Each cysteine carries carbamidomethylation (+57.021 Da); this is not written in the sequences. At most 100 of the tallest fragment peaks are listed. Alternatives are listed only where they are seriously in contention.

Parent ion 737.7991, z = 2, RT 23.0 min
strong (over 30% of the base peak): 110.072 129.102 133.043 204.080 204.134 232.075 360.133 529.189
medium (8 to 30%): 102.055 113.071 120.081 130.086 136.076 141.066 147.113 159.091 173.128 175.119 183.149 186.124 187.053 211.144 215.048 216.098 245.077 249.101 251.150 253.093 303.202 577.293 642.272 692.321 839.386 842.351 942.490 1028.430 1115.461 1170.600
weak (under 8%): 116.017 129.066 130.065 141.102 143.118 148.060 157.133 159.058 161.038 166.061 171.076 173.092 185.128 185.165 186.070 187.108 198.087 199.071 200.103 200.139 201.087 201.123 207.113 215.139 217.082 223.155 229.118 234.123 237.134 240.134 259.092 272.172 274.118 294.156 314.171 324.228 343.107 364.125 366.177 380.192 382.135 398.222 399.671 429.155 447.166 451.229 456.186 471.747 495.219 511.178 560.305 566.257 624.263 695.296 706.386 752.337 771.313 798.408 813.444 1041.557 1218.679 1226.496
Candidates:
#1 CAQSWAELHDEE, near certain, 99%
Modified residues: only the fixed ones; Chemical formula: C61H87N17O24S; Precursor error: +0.4 ppm; Cleavages seen: 8 of 11; Protein: Glycerol kinase (glpK, B6ER09); Protein positions: 493-504; Organism: Aliivibrio salmonicida; Neutral mass: 1473.584 Da; Residues whose order the peaks leave open: C1-A2, H9-E11
Interpreted peaks:
148.060 → y1
529.189 → y4
642.272 → y5
771.313 → y6
842.351 → y7
1028.430 → y8
1115.461 → y9
232.075 → b2
360.133 → b3
447.166 → b4
259.092 → y2-H2O
511.178 → y4-H2O
624.263 → y5-H2O
1226.496 → y10-NH3
343.107 → b3-NH3
429.155 → b4-H2O
133.043 → a1
204.080 → a2
314.171 → AEL internal
364.125 → HDE-H2O internal
366.177 → LHD internal
380.192 → ELH internal
382.135 → HDE internal
451.229 → AELH internal
495.219 → ELHD internal
102.055 → Imm-E
110.072 → Imm-H
159.091 → Imm-W
Likely co-fragmented peptide: RIEEITAEVEVGK [z=2] - y1 147.113, y2 204.134, y3 303.202, b7 813.444, b8 942.490, b9 1041.557, b10 1170.600

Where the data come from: The biological material was derived from Aliivibrio salmonicida LFI1238. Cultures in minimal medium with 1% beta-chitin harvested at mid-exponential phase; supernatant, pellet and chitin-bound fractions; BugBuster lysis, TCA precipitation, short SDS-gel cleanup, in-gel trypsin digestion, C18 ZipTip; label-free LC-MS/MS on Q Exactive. Sample conditions: strain: LFI1238; medium: minimal medium with 1% beta-chitin as sole carbon source; time: mid-exponential phase. Digest: trypsin. Spectra from Q Exactive, fragmentation method HCD.